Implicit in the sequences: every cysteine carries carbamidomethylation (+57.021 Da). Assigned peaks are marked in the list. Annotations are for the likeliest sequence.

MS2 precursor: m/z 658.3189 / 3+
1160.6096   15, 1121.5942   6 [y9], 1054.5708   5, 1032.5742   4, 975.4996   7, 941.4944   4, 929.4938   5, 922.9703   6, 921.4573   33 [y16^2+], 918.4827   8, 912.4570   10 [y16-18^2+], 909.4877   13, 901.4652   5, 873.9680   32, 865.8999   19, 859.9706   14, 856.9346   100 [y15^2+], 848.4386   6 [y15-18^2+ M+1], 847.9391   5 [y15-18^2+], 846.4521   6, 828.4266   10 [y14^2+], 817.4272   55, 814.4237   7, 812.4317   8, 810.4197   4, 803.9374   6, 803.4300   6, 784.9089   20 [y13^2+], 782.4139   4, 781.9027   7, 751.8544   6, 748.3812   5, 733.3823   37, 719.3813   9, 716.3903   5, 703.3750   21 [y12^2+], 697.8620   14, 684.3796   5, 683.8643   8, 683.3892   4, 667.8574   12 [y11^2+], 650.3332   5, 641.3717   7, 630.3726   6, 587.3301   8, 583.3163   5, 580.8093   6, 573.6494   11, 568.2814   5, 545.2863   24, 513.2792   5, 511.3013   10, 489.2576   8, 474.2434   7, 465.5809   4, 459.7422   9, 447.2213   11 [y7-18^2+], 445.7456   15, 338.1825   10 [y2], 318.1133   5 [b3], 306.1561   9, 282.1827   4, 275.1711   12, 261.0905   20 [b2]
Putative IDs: {"MEGSYAGRPLTLETEYR": "99%"}
PTMs: none | Chemical formula: C85H133N23O29S | Theoretical neutral mass: 1971.9360 Da | Precursor error: -0.6 ppm | Cleavages seen: 8 of 16 | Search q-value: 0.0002 | Source protein: DUF3137 domain-containing protein (MXAN_0957, Q1DDQ5) | Organism: Myxococcus xanthus | Residues whose order the peaks leave open: G7-R8, P9-E15, Y16-R17

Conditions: This sample is of Myxococcus xanthus DK 1622 origin. Sample conditions: strain: DK1622 background; material: cells. For digestion, trypsin was used. Instrument: Orbitrap Exploris 480, HCD.